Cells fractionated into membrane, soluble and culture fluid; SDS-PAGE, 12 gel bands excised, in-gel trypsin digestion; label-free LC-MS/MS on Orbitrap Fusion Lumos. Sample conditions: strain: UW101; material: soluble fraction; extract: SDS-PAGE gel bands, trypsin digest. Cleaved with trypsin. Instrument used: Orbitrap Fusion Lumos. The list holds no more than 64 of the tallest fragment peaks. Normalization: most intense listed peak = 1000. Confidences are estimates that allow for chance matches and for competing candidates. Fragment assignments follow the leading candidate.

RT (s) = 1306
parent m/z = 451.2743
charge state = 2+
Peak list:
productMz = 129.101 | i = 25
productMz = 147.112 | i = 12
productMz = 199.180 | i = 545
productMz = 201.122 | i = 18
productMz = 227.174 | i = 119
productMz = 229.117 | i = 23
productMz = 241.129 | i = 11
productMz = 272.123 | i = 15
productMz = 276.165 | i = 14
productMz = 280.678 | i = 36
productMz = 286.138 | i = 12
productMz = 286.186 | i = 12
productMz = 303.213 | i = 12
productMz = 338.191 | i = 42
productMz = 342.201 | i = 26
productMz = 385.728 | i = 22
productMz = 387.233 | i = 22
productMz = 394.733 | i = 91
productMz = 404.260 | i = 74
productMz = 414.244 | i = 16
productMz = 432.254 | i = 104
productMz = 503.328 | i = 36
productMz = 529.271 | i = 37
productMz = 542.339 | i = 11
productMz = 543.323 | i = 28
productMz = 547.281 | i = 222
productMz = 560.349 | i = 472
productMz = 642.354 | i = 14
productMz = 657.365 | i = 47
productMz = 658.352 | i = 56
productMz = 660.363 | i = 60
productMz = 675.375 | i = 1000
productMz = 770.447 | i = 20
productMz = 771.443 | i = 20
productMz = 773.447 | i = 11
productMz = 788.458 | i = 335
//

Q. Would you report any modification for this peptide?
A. No modification to report.

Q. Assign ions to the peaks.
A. 129.101 = y1-H2O | 147.112 = y1 | 199.180 = a2 | 201.122 = VT internal | 227.174 = b2 | 229.117 = LD internal | 272.123 = DGV internal | 280.678 = y5 2+ | 286.138 = LDG internal | 286.186 = y2-NH3 | 303.213 = y2 | 338.191 = y6 2+ | 342.201 = b3 | 385.728 = y7-H2O 2+ | 387.233 = y3-NH3 | 394.733 = y7 2+ | 404.260 = y3 | 414.244 = GVTR internal | 503.328 = y4 | 542.339 = y5-H2O | 543.323 = y5-NH3 | 560.349 = y5 | 657.365 = y6-H2O | 658.352 = y6-NH3 | 675.375 = y6 | 770.447 = y7-H2O | 788.458 = y7

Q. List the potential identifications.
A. ILDGVTRK - 99%

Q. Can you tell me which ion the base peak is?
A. The signal at m/z 675.375 corresponds to y6, namely the last 6 residues (DGVTRK), charge 1+.

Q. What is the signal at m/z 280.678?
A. The signal at m/z 280.678 is annotated y5 2+: the last 5 residues (GVTRK), charge 2+.